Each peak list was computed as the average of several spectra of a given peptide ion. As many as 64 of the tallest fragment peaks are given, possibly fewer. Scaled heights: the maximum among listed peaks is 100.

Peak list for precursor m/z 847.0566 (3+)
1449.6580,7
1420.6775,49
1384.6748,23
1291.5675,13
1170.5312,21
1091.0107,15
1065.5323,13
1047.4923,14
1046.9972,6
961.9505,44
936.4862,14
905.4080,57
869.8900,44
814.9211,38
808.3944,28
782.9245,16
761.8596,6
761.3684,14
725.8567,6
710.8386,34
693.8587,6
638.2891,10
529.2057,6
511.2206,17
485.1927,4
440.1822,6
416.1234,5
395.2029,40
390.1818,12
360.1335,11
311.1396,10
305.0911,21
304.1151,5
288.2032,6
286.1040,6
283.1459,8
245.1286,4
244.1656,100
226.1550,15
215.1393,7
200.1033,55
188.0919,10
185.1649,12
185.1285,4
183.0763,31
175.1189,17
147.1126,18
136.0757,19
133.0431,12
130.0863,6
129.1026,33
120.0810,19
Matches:
1. AQC[+57.0215]SGILAGC[+57.0215]TPEEEKGLQDYGR	0.99
Modified residues: carbamidomethylation on C3 and carbamidomethylation on C10; Bond coverage: 14 of 22; Protein: Octaprenyl diphosphate synthase (ispB, P0AD57); Residues: 179-201
Fragment assignments: 175.1189 [y1 +R] | 395.2029 [y3 +YG] | 638.2891 [y5 +QD] | 808.3944 [y7 +GL] | 936.4862 [y8 +K] | 1065.5323 [y9 +E] | 1420.6775 [y12 +PEE] | 710.8386 [y12(2+)] | 761.3684 [y13(2+) +T] | 869.8900 [y15(2+) +GC[+57.0215]] | 905.4080 [y16(2+) +A] | 961.9505 [y17(2+) +L] | 1046.9972 [y19(2+) +GI] | 1170.5312 [y21(2+) +C[+57.0215]S] | 200.1033 [b2 +AQ] | 360.1335 [b3 +C[+57.0215]] | 183.0763 [b2-17] | 185.1285 [int LA] | 305.0911 [int C[+57.0215]SG] | 485.1927 [int PEEE] | 133.0431 [immonium C(cam)] | 136.0757 [immonium Y] | 761.8596 [y13(2+) isotope] | 1047.4923 [y19(2+) isotope]

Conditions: Taxonomy: Escherichia coli. Which fragmentation method? HCD.